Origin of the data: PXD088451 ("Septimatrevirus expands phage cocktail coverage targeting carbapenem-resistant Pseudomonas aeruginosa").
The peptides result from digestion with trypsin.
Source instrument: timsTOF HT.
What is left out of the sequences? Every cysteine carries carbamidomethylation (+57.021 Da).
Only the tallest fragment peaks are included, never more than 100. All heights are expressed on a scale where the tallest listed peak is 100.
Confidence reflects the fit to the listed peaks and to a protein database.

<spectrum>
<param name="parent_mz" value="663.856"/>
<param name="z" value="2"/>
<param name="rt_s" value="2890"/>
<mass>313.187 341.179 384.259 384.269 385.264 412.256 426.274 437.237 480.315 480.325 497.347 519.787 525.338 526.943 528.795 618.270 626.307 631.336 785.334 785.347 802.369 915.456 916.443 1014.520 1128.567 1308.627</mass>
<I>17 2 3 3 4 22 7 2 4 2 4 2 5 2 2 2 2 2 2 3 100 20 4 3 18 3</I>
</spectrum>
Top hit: VVNVIPNTEGER (90%)
PTMs: none
Elemental formula: C56H95N17O20
Theoretical neutral mass: 1325.6939 Da
Intensity explained: 84%
Neutral mass: 1325.697 Da
Peak identities: b3 313.187, a4 384.259, b4 412.256, internal-VNVI 426.274, a5 497.347, b5 525.338, y7-NH3 785.347, y7 802.369, y8 915.456, y9 1014.520, y10 1128.567